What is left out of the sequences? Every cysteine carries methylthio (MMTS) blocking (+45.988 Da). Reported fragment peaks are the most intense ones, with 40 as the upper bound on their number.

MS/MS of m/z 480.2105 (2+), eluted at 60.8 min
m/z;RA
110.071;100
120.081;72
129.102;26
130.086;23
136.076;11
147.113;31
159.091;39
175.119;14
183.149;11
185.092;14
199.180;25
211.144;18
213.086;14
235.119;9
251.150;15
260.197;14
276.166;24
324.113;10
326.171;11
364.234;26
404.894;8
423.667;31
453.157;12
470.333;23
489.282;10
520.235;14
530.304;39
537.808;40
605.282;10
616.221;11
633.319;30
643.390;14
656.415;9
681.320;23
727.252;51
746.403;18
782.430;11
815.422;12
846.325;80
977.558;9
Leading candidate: LFM[+15.9949]EVCR
Assignment confidence: 0.85
Other contenders: other (0.15)
Modifications: oxidation on M3
Elemental formula: C40H66N10O11S3
Error: -1.1 ppm
Explained intensity: 21%
Bonds covered: 3 of 6
Observed mass: 958.406 Da
Order not shown by the fragments: F2-V5
What each peak is:
ion	m/z
y1	175.119
y2	324.113
y6	846.325
y6 2+	423.667
immonium F	120.081
Likely interfering peptide: LLHPPSHWPLIK, 3+, precursor 479.95. Ions: y1 147.113, y2 260.197, b3 364.234, y4 470.333, y5 656.415, b7 782.430, y8 977.558

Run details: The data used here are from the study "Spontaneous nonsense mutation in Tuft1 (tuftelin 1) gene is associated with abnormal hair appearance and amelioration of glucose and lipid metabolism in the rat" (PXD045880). The sample comes from Rattus norvegicus. Sample conditions: strain: BXH6 recombinant inbred; material: liver; genotype: Tuft1 nonsense mutant. Digestion: trypsin. Spectra from Orbitrap Exploris 480, fragmentation method HCD.